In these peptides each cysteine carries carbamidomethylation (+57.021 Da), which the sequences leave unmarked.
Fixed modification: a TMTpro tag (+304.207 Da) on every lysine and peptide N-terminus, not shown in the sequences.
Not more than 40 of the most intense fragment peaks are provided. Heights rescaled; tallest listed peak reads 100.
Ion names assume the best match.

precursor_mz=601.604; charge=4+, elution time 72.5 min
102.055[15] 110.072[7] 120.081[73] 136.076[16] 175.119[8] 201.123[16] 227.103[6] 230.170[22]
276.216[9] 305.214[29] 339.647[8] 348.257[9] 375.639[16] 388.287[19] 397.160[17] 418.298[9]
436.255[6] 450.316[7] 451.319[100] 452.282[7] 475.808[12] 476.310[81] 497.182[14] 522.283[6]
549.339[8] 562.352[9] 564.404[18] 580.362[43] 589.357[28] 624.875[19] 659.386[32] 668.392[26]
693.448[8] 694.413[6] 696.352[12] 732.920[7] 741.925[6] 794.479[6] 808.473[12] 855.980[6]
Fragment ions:
451.319 y1
580.362 y2
693.448 y3
808.473 y4
476.310 b3++
589.357 b5++
624.875 b6++
668.392 b7++
741.925 b8++
855.980 b10++
562.352 y2-H2O
659.386 b7-H2O++
732.920 b8-H2O++
227.103 internal PE
102.055 imm. E
120.081 imm. F
305.214 cleaved tag
Suggested sequence: KVDPEASFIDIEK
Confidence: 99%
Theoretical neutral mass: 2402.3879 Da
Share of listed intensity explained: 66%
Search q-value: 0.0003
Observed mass: 2402.387 Da

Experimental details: The biological material was derived from Arabidopsis thaliana. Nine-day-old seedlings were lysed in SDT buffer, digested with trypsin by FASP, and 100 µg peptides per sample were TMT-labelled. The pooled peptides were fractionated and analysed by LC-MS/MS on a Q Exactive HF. Sample details: material: seedlings; medium: MS solid medium. Enzymatic digestion was performed using trypsin. Acquisition: HCD on Q Exactive HF.